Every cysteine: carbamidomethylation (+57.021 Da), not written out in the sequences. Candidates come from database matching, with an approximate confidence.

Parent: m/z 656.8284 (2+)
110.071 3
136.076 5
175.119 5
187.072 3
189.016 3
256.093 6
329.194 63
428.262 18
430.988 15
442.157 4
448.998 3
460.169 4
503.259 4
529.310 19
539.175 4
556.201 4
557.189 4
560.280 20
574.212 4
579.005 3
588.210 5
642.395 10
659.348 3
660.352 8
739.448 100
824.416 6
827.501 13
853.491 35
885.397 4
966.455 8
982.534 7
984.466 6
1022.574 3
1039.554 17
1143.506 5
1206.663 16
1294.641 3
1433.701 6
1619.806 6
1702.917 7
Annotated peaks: 175.119 y1, 329.194 y3, 428.262 y4, 529.310 y5, 642.395 y6, 739.448 y7, 853.491 y8, 982.534 y9, 1039.554 y10, 460.169 b5, 574.212 b6, 885.397 b9, 984.466 b10, 256.093 b3-H2O, 442.157 b5-H2O, 556.201 b6-H2O, 557.189 b6-NH3, 966.455 b10-H2O, 187.072 internal-EG
Peptide call: GSEGENPLTVPGR (very strong, 99%)
Molecular formula: C54H89N17O21 | Error: +0.3 ppm | Explained intensity: 69% | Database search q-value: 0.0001 | From protein: Rab11 family-interacting protein 1 (RAB11FIP1, Q6WKZ4) | Protein's organism: Homo sapiens

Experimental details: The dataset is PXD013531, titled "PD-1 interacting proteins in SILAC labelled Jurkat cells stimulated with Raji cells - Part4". Taxonomy: Homo sapiens. Conditions of this sample: strain: Jurkat T cells with heavy-labelled Raji B cells; material: PD-1-OST affinity-purified complexes from cell lysate; extract: Strep-Tactin affinity purification. enzyme=trypsin. Instrument of acquisition: Orbitrap Fusion Lumos. Charge deconvolution was applied to those fragments whose charge was readable.